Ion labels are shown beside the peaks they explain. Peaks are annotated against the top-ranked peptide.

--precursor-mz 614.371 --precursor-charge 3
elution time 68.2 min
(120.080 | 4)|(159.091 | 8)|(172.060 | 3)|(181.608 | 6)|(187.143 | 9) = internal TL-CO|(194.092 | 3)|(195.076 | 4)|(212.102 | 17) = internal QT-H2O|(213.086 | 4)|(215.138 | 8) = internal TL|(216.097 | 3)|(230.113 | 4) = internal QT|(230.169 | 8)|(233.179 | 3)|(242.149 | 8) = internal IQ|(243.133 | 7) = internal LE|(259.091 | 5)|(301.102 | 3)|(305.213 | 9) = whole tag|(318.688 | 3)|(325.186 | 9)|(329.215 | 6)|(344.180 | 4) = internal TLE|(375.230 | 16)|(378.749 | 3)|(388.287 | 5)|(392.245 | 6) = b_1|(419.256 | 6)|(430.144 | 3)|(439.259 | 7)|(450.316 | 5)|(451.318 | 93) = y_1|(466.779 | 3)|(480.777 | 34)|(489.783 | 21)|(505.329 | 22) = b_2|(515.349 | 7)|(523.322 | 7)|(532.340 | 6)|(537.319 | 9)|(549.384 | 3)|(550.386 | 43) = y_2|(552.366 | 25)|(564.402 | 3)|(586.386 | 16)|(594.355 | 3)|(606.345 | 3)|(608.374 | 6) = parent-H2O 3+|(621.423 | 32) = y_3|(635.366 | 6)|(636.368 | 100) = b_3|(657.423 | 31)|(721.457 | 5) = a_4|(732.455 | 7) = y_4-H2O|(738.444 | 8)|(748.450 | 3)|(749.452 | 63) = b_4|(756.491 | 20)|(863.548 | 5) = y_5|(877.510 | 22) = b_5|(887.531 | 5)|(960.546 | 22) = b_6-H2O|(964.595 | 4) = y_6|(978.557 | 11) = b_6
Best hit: [+304.2071]-SLMIQTLEAVK[+304.2071]
Posterior probability: 99%
PTMs: a TMTpro tag on the N-terminus and a TMTpro tag on K11
Calculated mass: 1840.0989 Da
Bond coverage: 9 of 10
From protein: Small ribosomal subunit protein uS7m (MRPS7, Q9Y2R9)
Residues: 109-119
Observed mass: 1840.091 Da
Order taken from the database: L7-E8

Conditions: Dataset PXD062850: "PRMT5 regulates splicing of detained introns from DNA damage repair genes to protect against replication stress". Taxon: Homo sapiens. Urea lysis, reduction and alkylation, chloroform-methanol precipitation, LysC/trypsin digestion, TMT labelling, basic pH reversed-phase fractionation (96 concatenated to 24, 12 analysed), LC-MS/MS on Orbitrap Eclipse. Conditions of this sample: material: Merkel cell carcinoma cells. Protease: trypsin. These are HCD spectra acquired on Orbitrap Eclipse.